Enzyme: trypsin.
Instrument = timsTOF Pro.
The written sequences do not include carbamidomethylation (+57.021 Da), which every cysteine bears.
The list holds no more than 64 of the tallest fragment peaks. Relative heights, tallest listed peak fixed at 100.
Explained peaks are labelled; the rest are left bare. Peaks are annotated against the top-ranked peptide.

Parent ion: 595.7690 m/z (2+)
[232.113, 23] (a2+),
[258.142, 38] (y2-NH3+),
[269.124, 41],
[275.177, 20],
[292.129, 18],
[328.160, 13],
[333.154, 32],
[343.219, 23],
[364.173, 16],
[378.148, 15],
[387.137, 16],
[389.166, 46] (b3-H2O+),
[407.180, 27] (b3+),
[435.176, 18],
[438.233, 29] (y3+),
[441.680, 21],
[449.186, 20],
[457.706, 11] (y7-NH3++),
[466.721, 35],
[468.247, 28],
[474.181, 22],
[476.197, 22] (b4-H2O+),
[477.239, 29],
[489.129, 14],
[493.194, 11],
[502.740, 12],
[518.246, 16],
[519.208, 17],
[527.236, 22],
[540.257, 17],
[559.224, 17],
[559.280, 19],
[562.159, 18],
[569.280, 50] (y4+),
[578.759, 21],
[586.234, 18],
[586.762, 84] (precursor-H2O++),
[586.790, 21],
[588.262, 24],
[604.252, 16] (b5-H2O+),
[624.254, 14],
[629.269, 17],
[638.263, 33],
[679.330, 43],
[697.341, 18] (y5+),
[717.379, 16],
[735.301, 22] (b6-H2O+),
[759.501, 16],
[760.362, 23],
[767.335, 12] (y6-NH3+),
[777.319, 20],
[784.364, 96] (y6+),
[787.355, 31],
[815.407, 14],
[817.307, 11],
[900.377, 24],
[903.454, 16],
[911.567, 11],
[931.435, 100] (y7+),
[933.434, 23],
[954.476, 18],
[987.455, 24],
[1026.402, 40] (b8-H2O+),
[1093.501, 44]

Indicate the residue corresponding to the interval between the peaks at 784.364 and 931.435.
That is a gap of 147.071, so it matches phenylalanine (F) (residue mass 147.068).

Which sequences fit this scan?
QMFSQMYQK (firm)

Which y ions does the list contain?
y3, y4, y5, y6 and y7.